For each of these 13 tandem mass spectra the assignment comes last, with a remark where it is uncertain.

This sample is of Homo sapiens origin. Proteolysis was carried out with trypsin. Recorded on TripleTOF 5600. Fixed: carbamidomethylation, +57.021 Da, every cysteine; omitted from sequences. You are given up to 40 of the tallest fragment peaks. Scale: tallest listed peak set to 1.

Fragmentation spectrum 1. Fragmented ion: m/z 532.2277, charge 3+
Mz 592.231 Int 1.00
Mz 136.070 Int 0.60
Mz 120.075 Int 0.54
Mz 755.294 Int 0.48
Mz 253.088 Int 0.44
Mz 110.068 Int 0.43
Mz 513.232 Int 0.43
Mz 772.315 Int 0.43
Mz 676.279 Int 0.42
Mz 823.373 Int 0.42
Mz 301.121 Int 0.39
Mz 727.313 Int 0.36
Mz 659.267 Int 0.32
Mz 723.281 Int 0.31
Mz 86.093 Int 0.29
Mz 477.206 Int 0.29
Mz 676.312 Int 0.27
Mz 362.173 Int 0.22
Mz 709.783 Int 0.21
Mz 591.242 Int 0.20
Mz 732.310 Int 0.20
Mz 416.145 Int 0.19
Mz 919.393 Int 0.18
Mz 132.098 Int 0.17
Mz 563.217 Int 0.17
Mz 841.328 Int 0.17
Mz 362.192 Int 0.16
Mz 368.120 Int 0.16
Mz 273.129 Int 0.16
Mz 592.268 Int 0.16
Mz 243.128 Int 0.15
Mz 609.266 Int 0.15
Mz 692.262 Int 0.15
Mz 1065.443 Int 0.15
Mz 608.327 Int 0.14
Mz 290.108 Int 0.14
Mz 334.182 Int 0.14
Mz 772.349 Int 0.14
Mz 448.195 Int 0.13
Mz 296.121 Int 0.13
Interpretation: QLHDDYFYHDEL (0.90)
Chemical formula: C73H95N17O24 | Matched intensity: 42% | Residues whose order the peaks leave open: Q1-D5, H9-E11
Assigned peaks:
592.231 → b5-NH3
755.294 → b6-NH3
513.232 → y4
772.315 → b6
823.373 → y6
659.267 → b10-NH3^2
723.281 → b11-H2O^2
477.206 → b4-NH3
591.242 → b5-H2O
732.310 → b11^2
919.393 → b7
368.120 → int HDD
609.266 → b5
1065.443 → b8-NH3

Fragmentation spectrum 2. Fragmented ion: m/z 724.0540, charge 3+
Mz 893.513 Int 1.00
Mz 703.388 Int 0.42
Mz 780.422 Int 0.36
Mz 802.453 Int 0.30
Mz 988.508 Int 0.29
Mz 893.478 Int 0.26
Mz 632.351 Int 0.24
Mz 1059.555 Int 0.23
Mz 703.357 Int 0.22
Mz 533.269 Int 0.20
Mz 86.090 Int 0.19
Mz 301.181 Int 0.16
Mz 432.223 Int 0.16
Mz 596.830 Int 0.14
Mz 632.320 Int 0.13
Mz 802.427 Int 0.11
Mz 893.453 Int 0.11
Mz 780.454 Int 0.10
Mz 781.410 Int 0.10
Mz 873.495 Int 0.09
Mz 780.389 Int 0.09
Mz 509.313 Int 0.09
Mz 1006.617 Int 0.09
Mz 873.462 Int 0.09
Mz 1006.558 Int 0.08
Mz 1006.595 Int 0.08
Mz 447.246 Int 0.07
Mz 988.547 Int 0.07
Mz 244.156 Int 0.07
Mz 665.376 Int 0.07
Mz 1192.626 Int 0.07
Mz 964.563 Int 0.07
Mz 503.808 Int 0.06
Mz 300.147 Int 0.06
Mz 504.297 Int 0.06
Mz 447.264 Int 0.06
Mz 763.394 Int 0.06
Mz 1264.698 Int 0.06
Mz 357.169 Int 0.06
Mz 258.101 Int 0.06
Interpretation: GNKAGVQWHDLGSLQPLPPR (0.60)
Assigned peaks:
596.830 → y11^2
632.320 → b12^2
665.376 → y12^2
964.563 → y9

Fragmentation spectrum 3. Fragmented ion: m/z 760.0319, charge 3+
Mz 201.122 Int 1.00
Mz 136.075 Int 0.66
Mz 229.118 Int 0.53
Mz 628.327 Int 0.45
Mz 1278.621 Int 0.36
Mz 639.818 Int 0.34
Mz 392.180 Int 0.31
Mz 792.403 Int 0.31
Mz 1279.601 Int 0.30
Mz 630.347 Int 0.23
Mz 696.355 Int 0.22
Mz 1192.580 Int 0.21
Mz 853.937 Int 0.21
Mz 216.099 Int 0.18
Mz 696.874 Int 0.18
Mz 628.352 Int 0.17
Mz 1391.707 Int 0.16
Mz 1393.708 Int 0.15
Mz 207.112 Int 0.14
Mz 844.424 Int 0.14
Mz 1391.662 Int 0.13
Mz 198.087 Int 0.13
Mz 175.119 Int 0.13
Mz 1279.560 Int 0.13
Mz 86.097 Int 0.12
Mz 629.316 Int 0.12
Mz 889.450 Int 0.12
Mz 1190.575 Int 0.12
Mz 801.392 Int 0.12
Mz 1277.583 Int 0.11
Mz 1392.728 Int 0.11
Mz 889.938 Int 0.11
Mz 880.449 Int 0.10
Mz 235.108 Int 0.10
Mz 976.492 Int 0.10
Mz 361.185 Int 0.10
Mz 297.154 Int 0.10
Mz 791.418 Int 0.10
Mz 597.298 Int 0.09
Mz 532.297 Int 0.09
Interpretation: TVSLKTEGPYDSLDYMTTTR (0.60)
Assigned peaks:
201.122 → b2
136.075 → imm. Y
1278.621 → b12
639.818 → b12^2
392.180 → int LDY
696.355 → b13^2
1391.707 → b13
175.119 → y1
86.097 → imm. L/I

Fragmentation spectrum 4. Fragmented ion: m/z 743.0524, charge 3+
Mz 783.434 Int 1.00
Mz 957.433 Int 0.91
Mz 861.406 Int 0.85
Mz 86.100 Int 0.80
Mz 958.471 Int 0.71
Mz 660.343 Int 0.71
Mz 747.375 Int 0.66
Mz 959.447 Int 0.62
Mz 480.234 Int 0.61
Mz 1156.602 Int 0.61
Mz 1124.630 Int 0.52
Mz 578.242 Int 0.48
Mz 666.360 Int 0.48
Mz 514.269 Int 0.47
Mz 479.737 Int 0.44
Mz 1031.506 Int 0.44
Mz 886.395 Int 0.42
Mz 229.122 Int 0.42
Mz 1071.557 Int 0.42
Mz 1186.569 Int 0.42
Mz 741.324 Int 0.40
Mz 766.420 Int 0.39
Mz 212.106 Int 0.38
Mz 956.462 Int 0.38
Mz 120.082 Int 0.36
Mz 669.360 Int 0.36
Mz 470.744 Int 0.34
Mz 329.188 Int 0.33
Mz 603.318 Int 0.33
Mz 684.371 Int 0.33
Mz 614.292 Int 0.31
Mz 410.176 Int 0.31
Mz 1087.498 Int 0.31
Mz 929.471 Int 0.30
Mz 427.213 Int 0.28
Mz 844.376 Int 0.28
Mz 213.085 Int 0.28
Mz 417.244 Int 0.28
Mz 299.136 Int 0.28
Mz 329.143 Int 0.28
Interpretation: no confident match

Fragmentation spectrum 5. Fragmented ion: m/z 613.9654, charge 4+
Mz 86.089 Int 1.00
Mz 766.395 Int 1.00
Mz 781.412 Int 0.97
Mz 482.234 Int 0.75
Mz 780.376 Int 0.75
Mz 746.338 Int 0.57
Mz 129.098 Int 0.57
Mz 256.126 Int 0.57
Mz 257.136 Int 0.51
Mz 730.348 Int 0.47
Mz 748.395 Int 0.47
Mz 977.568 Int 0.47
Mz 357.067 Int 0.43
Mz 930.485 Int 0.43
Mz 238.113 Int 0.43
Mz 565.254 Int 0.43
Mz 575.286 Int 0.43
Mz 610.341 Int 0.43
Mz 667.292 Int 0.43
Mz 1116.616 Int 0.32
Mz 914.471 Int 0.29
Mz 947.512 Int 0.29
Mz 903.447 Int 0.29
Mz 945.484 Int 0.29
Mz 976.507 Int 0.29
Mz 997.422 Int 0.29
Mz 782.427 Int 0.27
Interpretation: no confident match

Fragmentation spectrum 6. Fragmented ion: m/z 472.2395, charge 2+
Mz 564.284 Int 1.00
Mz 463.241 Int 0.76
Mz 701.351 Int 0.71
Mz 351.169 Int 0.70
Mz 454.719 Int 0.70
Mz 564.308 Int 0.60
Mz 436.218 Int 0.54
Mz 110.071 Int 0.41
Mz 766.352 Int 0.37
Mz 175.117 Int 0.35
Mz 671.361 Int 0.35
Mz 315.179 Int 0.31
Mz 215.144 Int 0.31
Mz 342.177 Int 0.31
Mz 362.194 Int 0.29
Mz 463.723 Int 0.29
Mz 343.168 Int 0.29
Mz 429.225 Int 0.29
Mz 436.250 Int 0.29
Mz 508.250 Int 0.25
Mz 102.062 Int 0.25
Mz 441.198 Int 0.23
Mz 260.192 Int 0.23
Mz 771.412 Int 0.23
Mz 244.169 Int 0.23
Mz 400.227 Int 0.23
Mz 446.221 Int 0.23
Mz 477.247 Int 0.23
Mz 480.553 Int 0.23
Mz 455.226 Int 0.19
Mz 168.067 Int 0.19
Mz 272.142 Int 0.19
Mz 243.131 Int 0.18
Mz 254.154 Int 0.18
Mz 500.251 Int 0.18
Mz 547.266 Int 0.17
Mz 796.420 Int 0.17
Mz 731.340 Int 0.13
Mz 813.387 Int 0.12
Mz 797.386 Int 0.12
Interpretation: EIHQFNR (0.60)
Assigned peaks:
564.284 → y4
463.241 → precursor-H2O^2
701.351 → y5
351.169 → y5^2
436.218 → y3
110.071 → imm. H
175.117 → y1
463.723 → precursor-NH3^2
508.250 → b4
243.131 → b2
547.266 → y4-NH3
797.386 → y6-NH3

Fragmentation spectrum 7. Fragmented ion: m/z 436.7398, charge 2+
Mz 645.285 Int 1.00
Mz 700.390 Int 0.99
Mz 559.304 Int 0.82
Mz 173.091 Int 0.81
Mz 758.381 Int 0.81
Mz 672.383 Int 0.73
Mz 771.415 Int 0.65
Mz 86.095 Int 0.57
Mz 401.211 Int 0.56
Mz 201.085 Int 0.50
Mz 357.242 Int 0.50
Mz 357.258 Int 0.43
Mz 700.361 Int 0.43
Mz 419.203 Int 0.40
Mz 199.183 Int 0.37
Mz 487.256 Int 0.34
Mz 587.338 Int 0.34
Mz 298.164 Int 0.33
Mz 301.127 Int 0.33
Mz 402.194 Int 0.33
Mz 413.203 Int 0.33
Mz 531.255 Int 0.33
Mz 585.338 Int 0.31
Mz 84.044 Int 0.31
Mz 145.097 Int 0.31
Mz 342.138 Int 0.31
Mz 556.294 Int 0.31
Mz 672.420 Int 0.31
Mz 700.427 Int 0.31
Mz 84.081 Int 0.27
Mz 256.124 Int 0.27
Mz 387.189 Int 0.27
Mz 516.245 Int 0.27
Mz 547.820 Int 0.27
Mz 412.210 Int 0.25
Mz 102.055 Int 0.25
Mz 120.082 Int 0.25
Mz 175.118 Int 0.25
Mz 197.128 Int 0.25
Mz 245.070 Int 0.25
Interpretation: unassigned

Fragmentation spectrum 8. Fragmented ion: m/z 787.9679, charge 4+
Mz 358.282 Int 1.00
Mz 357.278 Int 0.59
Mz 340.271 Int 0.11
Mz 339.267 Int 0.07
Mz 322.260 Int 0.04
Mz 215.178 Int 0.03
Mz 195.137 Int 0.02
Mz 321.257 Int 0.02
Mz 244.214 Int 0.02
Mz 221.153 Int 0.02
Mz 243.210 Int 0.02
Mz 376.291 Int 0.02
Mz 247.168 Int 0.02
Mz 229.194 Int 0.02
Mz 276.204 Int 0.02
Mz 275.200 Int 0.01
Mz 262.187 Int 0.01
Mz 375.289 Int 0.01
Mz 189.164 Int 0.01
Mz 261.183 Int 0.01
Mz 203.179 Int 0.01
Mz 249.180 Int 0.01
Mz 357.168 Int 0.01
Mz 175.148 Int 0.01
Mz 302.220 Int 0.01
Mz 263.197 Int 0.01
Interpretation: no reliable match

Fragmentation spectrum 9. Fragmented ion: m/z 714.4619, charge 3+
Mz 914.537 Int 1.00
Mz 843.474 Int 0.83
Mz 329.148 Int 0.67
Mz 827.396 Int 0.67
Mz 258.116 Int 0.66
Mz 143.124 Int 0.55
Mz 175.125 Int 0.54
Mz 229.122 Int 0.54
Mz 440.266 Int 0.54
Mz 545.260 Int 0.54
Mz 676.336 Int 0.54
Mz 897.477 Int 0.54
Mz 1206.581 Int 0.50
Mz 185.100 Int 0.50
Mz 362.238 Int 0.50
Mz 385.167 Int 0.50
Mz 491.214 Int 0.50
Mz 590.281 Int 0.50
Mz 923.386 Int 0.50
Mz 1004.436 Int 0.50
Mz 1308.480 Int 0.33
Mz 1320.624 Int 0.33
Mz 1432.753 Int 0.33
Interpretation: no confident match

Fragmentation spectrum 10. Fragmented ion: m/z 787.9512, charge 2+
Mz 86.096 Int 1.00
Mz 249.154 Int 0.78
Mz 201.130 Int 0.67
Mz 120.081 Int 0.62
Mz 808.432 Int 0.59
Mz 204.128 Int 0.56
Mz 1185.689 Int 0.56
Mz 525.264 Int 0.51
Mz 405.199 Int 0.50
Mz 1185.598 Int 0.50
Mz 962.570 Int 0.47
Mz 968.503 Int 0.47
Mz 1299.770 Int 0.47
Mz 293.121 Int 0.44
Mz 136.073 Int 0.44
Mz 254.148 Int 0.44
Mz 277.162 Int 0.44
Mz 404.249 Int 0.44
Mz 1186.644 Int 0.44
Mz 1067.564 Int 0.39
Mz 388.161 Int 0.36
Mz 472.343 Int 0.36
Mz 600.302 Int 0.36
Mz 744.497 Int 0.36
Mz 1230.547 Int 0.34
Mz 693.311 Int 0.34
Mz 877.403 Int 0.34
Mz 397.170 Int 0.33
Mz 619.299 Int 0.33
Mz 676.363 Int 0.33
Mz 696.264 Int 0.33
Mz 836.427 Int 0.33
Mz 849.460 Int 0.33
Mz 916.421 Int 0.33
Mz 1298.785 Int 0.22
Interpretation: no confident match

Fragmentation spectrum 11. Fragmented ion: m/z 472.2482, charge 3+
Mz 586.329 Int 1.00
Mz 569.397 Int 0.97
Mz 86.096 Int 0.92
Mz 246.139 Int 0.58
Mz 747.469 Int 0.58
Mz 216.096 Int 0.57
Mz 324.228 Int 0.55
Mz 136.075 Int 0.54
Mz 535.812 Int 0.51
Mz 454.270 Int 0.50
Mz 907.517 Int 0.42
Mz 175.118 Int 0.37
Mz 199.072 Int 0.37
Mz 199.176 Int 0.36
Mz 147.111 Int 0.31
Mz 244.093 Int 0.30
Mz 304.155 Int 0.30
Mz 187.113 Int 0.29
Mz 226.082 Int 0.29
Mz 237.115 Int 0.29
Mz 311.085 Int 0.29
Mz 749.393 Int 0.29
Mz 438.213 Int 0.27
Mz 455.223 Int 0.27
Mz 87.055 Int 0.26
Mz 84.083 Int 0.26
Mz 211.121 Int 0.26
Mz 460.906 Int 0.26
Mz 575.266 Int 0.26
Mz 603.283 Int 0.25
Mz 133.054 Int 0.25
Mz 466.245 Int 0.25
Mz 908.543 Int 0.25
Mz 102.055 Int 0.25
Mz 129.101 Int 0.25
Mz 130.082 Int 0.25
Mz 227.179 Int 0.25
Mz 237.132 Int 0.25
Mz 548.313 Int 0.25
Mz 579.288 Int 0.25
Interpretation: NETYNSHPLLVK (0.75)
Assigned peaks:
586.329 → y10^2
569.397 → y5
86.096 → imm. L/I
216.096 → a2
324.228 → int PLL
136.075 → imm. Y
535.812 → y9^2
454.270 → y8^2
147.111 → y1
244.093 → b2
226.082 → b2-H2O
87.055 → a1
466.245 → precursor-H2O^3
102.055 → imm. E
129.101 → y1-H2O

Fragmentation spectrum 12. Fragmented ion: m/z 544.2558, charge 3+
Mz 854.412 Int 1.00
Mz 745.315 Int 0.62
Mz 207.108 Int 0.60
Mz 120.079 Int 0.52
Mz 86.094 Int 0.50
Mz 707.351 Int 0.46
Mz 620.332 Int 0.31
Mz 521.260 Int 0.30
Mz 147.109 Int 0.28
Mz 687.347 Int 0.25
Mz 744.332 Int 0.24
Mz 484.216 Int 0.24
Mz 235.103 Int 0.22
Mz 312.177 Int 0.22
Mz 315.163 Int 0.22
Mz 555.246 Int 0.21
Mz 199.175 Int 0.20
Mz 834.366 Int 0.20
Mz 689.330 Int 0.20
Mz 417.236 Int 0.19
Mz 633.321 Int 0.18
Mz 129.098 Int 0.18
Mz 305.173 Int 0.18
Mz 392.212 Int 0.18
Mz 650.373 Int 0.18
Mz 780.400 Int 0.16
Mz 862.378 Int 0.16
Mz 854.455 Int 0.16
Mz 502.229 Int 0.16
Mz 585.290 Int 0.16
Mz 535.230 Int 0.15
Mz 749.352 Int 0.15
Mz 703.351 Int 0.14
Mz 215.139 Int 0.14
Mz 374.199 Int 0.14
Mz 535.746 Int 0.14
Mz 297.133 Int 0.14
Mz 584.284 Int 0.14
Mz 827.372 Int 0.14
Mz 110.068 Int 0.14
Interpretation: none found

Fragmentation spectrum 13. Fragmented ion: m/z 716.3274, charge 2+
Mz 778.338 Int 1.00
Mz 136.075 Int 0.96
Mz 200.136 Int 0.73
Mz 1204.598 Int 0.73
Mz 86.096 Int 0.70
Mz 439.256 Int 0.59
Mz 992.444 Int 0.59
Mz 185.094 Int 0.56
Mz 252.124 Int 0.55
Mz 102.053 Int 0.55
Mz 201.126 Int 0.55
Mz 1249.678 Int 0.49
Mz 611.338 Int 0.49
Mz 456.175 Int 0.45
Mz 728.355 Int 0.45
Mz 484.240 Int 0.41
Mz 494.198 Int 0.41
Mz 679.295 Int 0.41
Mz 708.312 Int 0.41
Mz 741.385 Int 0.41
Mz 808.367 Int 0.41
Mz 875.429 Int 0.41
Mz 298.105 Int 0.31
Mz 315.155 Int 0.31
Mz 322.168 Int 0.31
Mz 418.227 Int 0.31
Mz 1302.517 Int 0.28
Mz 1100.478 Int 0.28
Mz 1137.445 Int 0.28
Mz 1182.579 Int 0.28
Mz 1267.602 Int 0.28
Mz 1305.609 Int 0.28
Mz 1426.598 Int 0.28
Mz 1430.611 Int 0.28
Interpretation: no confident match